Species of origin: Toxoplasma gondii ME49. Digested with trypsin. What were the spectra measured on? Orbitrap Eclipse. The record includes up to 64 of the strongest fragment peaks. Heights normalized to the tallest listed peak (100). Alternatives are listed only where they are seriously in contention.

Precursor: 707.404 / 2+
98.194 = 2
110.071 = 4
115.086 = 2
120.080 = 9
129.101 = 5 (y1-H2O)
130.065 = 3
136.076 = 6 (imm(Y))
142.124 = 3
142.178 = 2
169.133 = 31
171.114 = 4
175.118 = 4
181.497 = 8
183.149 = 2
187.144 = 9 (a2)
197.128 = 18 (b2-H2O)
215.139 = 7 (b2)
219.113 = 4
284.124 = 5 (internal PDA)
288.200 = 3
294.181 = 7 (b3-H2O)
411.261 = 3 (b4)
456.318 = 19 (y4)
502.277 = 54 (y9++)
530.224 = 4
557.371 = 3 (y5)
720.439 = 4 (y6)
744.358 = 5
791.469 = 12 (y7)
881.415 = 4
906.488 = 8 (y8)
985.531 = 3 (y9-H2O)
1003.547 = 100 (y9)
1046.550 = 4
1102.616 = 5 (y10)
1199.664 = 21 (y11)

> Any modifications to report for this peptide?
No reportable modification.

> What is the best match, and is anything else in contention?
LTPVPDAYTPVLK
How sure: confident

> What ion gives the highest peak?
The peak at m/z 1003.547 is y9: the last 9 residues (PDAYTPVLK), charge 1+.

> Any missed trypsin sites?
No site was missed.

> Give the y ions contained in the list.
y4, y5, y6, y7, y8, y9, y10 and y11.

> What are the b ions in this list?
b2 and b4.